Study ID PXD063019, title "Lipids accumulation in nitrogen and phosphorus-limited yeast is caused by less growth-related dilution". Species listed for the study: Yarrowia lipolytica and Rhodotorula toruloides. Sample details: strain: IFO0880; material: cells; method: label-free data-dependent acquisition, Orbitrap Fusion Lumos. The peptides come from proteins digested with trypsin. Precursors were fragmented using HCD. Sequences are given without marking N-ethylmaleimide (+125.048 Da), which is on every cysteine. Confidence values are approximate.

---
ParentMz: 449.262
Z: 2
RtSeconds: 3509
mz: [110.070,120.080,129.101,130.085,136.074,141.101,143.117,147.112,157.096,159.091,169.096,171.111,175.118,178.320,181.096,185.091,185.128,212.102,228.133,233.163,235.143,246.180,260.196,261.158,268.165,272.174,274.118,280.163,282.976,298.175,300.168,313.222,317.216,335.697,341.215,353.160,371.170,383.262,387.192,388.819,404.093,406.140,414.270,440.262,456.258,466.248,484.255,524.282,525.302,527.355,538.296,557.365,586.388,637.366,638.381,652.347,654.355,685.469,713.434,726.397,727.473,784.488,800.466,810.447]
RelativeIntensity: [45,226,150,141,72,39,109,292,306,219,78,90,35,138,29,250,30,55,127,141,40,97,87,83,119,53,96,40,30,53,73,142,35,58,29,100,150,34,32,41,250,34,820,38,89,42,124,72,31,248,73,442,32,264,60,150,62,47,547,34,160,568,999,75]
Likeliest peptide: PSWLPAVK - 0.99
Mods: none | Share of listed intensity explained: 59% | Neutral mass: 896.509 Da
Identified fragments: 129.101 y1-18, 130.085 y1-17, 141.101 int(PA-28), 143.117 int(AV-28), 147.112 y1, 157.096 a2, 159.091 immonium W, 169.096 int(PA), 171.111 int(AV), 185.091 b2, 246.180 y2, 268.165 int(PAV), 272.174 int(WL-28), 274.118 int(SW), 300.168 int(WL), 317.216 y3, 353.160 b3-18, 371.170 b3, 414.270 y4, 440.262 precursor-18^2, 456.258 a4, 466.248 b4-18, 484.255 b4, 527.355 y5, 652.347 b6, 713.434 y6, 800.466 y7